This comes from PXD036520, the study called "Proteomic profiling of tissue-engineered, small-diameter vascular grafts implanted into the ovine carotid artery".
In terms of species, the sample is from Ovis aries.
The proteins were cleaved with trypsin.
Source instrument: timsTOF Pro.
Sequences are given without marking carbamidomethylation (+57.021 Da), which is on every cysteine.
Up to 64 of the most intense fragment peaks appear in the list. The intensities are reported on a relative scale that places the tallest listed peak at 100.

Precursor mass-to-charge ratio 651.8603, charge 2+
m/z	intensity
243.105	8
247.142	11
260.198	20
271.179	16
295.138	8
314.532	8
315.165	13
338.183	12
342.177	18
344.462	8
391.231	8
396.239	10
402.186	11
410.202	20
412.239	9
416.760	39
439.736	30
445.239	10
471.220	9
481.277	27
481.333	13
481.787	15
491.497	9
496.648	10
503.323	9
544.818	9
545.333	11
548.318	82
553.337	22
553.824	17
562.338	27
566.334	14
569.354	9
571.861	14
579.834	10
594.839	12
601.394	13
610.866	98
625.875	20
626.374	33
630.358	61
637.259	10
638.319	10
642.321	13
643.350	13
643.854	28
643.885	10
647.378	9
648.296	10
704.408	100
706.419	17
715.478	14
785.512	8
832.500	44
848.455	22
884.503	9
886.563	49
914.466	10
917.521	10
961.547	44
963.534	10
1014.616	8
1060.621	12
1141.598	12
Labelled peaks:
| m/z | ion |
|---|---|
| 338.183 | y2 |
| 548.318 | y4 |
| 647.378 | y5 |
| 704.408 | y6 |
| 832.500 | y7 |
| 416.760 | y7^2+ |
| 961.547 | y8 |
| 481.277 | y8^2+ |
| 1060.621 | y9 |
| 566.334 | y10^2+ |
| 594.839 | y11^2+ |
| 243.105 | b3 |
| 342.177 | b4 |
| 471.220 | b5 |
| 630.358 | y5-NH3 |
| 638.319 | b7-H2O |
| 643.350 | p-NH3^2+ |
| 315.165 | int. EKG |
Best match: (+43.01)-AGAVEKGVPLYR
Posterior probability: 85%
Formula: C58H95N17O17; Share of listed intensity explained: 41%; Bonds covered: 9 of 11; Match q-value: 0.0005; Neutral mass: 1301.706 Da